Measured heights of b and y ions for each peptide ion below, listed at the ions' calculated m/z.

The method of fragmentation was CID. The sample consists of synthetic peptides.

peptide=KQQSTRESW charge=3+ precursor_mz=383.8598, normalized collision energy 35
129.084/14[b2++] 193.113/12[b3++] 205.097/191[y1] 236.629/24[b4++] 257.161/20[b2] 287.153/22[b5++]
289.140/6[y4++] 292.129/45[y2] 339.664/18[y5++] 365.204/83[b6++] 385.219/3[b3] 421.172/38[y3]
429.725/150[b7++] 447.209/22[y7++] 472.251/35[b4] 473.241/1000[b8++] 511.239/388[y8++] 573.299/4[b5]
577.273/77[y4] 678.321/28[y5] 729.400/3[b6] 765.353/6[y6] 858.443/1[b7] 893.411/1[y7]

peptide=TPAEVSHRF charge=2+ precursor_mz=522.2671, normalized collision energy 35
166.086/114[y1] 199.108/145[b2] 270.145/101[b3] 322.187/164[y2] 323.177/49[y5++] 387.698/85[y6++]
399.187/486[b4] 423.217/534[y7++] 439.728/1000[b8++] 459.246/244[y3] 471.743/911[y8++] 498.256/347[b5]
546.278/687[y4] 585.288/23[b6] 645.347/545[y5] 722.347/50[b7] 774.389/294[y6] 845.426/427[y7]
878.448/57[b8] 942.479/11[y8]

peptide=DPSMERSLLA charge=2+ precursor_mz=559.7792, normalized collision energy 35
203.139/65[y2] 213.087/14[b2] 280.182/1[y5++] 300.119/23[b3] 316.223/7[y3] 402.171/7[b7++]
403.255/13[y4] 410.223/6[y7++] 431.159/18[b4] 453.739/35[y8++] 458.713/156[b8++] 502.266/69[y9++]
515.255/1000[b9++] 688.399/103[y6] 716.303/30[b6] 803.335/26[b7] 819.439/37[y7] 906.471/38[y8]
916.419/304[b8] 1003.524/1[y9] 1029.503/17[b9]

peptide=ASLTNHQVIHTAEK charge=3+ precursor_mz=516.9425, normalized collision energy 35
147.113/6[y1] 159.076/37[b2] 224.624/1[y4++] 272.160/11[b3] 276.155/7[y2] 293.153/39[y5++]
347.193/25[y3] 349.695/23[y6++] 373.208/26[b4] 376.688/8[b7++] 399.229/12[y7++] 426.222/57[b8++]
448.240/64[y4] 463.259/28[y8++] 482.764/24[b9++] 487.251/129[b5] 531.788/101[y9++] 551.294/57[b10++]
585.299/148[y5] 588.810/199[y10++] 601.817/21[b11++] 624.310/11[b6] 637.336/18[b12++] 639.333/582[y11++]
695.875/1000[y12++] 698.383/96[y6] 701.857/194[b13++] 739.392/315[y13++] 752.369/12[b7] 797.452/22[y7]
851.437/53[b8] 925.510/16[y8] 964.521/25[b9] 1062.569/3[y9] 1101.580/2[b10]

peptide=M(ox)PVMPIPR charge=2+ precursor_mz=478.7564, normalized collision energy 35
175.119/96[y1] 241.658/13[y4++] 245.095/384[b2] 272.172/313[y2] 307.178/18[y5++] 344.164/600[b3]
356.712/27[y6++] 385.256/164[y3] 405.239/142[y7++] 475.204/3[b4] 482.309/350[y4] 572.257/24[b5]
613.349/1000[y5] 685.341/121[b6] 712.417/496[y6] 782.394/29[b7] 809.470/165[y7]